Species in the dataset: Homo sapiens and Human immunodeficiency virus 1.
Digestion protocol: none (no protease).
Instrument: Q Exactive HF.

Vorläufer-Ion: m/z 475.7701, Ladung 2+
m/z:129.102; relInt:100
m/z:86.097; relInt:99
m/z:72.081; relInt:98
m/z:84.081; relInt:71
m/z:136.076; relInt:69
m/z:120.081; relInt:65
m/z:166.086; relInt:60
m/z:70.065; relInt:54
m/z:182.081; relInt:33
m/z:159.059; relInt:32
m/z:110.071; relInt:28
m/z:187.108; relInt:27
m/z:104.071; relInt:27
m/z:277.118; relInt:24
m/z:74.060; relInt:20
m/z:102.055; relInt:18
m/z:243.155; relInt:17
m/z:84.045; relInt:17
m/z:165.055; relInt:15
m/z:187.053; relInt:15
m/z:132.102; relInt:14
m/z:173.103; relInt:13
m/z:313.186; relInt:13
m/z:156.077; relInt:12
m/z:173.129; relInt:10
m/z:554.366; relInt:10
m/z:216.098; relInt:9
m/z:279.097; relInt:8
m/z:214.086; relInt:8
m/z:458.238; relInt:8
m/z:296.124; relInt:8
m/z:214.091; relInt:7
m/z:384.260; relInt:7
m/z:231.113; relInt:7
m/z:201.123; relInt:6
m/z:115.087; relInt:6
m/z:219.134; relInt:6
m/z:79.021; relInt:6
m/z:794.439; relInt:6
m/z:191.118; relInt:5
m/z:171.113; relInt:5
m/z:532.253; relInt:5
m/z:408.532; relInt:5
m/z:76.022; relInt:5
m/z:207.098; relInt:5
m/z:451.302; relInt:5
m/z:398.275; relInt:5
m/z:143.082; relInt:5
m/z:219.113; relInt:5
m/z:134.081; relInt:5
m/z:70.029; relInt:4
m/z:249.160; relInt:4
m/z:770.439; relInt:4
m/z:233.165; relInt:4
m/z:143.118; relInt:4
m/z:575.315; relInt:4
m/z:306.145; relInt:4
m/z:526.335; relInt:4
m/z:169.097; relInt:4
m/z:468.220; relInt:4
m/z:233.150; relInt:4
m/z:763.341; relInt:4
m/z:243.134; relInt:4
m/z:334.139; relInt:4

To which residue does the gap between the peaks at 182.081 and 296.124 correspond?
The difference is 114.043, which corresponds to asparagine (N), residue mass 114.043.

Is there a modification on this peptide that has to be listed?
No reportable modification.

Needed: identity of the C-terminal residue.
Y, that is, tyrosine.

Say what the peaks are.
72.081: V immonium, 74.060: T immonium, 84.081: K-17 immonium, 86.097: L/I immonium, 129.102: a2, 136.076: Y immonium, 182.081: y1, 279.097: y2-17, 296.124: y2, 384.260: b4, 398.275: int KVGL, 554.366: b6, 794.439: y7

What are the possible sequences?
GVKVGLTNY, high, 98%

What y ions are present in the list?
y1, y2 and y7.

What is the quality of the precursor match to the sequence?
Error +2.5 ppm vs. calculated m/z 475.7689.

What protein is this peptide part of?
Large ribosomal subunit protein uL18 (RPL5, P46777, Homo sapiens), residues 87 to 95.

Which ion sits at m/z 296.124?
The signal at m/z 296.124 is annotated y2: the last 2 residues (NY), charge 1+.